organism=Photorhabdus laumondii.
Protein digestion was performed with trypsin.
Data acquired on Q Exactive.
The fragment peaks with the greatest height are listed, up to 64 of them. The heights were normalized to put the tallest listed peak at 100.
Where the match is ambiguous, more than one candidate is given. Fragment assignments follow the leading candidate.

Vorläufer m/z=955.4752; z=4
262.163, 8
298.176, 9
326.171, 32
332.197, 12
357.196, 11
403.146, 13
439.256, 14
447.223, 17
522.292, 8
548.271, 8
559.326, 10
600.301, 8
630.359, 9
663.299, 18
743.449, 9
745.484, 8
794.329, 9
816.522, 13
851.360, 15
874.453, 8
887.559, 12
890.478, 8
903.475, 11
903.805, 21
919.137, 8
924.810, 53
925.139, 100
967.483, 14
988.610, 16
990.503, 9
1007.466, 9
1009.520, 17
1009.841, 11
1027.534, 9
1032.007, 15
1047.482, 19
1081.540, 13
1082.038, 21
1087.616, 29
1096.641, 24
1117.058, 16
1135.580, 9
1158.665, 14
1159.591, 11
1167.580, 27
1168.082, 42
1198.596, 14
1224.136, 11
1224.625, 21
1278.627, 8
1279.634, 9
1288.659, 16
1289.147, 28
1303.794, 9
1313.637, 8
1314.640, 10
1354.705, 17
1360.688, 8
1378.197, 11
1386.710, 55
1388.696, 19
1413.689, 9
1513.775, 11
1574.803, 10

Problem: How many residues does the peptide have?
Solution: Residues: 36.

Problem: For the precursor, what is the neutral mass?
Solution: First m/z − 1.00728, then × 4: 3817.872 Da.

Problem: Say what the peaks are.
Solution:
559.326,y5
630.359,y6 +A
743.449,y7 +L
890.478,y8 +M[Oxidation]
1027.534,y9 +H
1198.596,y11 +GN
1313.637,y12 +D
874.453,y16++
967.483,y18++ +GE
1032.007,y19++ +E
1081.540,y20++ +V
1117.058,y21++ +A
1167.580,y22++ +T
1224.136,y23++ +I
1288.659,y24++ +E
1386.710,y26++ +PV
924.810,y26+++
1224.625,y35+++
332.197,b3 +FLA
447.223,b4 +D
548.271,b5 +T
663.299,b6 +D
794.329,b7 +M
851.360,b8 +G
1047.482,b10 +PV
1135.580,y22-CH4SO++
1279.634,y24-H2O++
1354.705,y26-CH4SO++
1378.197,y26-NH3++
326.171,internal PVE
403.146,internal ADTD
439.256,internal PVEI
522.292,internal PVPVE
925.139,y26+++ isotope
1082.038,y20++ isotope
1168.082,y22++ isotope
1289.147,y24++ isotope
1314.640,y12 isotope

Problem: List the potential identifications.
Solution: FLADTDMGPVPVEITAVEGEHVVVDGNHM[Oxidation]LAGQNLK, 0.99

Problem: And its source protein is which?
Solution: Peptidyl-prolyl cis-trans isomerase (GPY51_12355, A0A6L9JK86), residues 96 to 131.